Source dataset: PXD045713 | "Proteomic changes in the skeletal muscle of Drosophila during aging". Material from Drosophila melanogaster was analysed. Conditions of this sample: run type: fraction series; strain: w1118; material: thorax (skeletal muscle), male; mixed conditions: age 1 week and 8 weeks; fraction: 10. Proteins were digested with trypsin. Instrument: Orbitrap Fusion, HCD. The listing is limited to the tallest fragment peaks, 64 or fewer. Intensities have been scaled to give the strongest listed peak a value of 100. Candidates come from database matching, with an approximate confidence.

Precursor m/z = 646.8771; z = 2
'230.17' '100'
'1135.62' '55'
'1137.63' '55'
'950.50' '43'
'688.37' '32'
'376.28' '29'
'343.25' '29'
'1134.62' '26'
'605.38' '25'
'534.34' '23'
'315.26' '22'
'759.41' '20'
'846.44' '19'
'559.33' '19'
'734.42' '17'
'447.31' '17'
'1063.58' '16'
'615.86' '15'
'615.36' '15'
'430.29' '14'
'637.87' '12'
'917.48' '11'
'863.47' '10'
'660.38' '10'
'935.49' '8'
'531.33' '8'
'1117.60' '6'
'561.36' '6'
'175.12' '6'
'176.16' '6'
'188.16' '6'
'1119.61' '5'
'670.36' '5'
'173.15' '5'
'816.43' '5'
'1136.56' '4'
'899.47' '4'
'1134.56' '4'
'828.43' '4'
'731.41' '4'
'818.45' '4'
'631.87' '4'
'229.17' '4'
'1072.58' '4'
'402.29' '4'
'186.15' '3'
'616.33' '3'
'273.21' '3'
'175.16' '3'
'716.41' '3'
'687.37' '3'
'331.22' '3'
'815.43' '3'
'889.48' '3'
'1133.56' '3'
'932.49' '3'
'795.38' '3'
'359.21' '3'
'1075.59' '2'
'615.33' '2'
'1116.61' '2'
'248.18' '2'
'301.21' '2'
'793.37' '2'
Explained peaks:
- y1 +K[TMT6plex], 376.28
- y2 +A, 447.31
- y3 +S, 534.34
- y4 +A, 605.38
- y5 +E, 734.42
- y6 +E, 863.47
- y7 +S, 950.50
- b1 +[TMT6plex]-L, 343.25
- b2 +S, 430.29
- b3 +E, 559.33
- b4 +E, 688.37
- b5 +A, 759.41
- b6 +S, 846.44
- b7 +A, 917.48
- y5-18, 716.41
- y7-18, 932.49
- b4-18, 670.36
- b6-18, 828.43
- b7-18, 899.47
- a1, 315.26
- a2, 402.29
- a3, 531.33
- a4, 660.38
- a5, 731.41
- a6, 818.45
- a7, 889.48
- precursor-18^2, 637.87
- whole tag, 230.17
Sequences that fit:
1. [TMT6plex]-LSEEASAK[TMT6plex], probability 99%
Modified residues: a TMT 6/10/11-plex tag on the N-terminus and a TMT 6/10/11-plex tag on K8 | Molecular formula: C50[13C]8H99N11[15N]2O19 | Mass error: +0.6 ppm | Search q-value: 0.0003 | Protein: Homeotic protein female sterile (fs(1)h, P13709) | Taxon: Drosophila melanogaster | Stretches of unproven order: none